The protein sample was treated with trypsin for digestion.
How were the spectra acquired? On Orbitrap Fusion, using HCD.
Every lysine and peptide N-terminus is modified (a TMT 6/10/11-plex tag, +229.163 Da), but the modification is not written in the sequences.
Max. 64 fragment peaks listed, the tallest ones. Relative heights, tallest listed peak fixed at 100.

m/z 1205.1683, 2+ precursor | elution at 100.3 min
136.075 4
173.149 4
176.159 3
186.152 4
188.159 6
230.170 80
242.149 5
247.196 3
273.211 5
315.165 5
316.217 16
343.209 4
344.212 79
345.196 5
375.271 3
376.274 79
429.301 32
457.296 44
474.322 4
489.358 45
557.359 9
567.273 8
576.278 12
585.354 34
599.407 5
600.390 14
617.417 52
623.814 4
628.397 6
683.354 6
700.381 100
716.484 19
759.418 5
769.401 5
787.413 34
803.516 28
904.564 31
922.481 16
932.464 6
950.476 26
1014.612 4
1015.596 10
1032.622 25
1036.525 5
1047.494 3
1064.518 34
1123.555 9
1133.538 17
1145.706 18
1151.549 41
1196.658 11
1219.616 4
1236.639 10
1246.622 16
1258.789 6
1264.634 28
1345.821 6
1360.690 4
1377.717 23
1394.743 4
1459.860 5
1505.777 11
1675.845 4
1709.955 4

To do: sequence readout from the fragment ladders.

Precursor: m/z 1205.1683; charge: 2+; neutral mass: 2408.322 Da.

The y-ion series, read from the C-terminus, with a start of 19.018 (water plus a proton):
y1 376.274: +357.256 = K(+229.16)
y2 489.358: +113.084 = L/I
y3 617.417: +128.059 = Q
y4 716.484: +99.067 = V
y5 803.516: +87.032 = S
y6 904.564: +101.048 = T
y7 1032.622: +128.058 = Q
y8 1145.706: +113.084 = L/I
y9 1258.789: +113.083 = L/I
y10 1345.821: +87.032 = S
y11 1459.860: +114.039 = N
y13 1709.955: +250.095 = a gap (could be C + F, or S + Y, in either order)
What remains between the final y ion and the whole peptide (MH+)? 699.37 = unidentified residues

b series (read from the N-terminus; start 1.007, a proton):
b1 344.212: +343.205 = N with the terminal +229.16
b2 457.296: +113.084 = L/I
b3 585.354: +128.058 = Q
b4 700.381: +115.027 = D
b5 787.413: +87.032 = S
b6 950.476: +163.063 = Y
b7 1064.518: +114.042 = N
b8 1151.549: +87.031 = S
b9 1264.634: +113.085 = L/I
b10 1377.717: +113.083 = L/I
b11 1505.777: +128.060 = Q

Record: peptide NIQDSYNSLLQTSVQIK, matched; mass 2408.332 Da, calculated. Note that the steps do not separate L from I.

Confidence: near certain
Peak identities: b4 (700.381), whole tag (230.170), y1 (376.274), b1 (344.212), y3 (617.417), y2 (489.358), b2 (457.296), b8 (1151.549), b7 (1064.518), b5 (787.413), b3 (585.354), a2 (429.301), y6 (904.564), y5 (803.516), b9 (1264.634), b6 (950.476), y7 (1032.622), b10 (1377.717), y4 (716.484), y8 (1145.706), b8-H2O (1133.538), a6 (922.481), a1 (316.217), b9-H2O (1246.622), y3-NH3 (600.390), b11 (1505.777), parent-NH3++ (1196.658), y7-NH3 (1015.596), a9 (1236.639), a3 (557.359), a8 (1123.555), y10 (1345.821), y9 (1258.789), b6-H2O (932.464), b4-NH3 (683.354), a5 (759.418), y11 (1459.860), internal NSL (315.165), internal IQ (242.149), a7 (1036.525), b5-H2O (769.401), y3-H2O (599.407), b10-NH3 (1360.690), y7-H2O (1014.612), imm Y (136.075), y13 (1709.955), b13-H2O (1675.845), b7-NH3 (1047.494)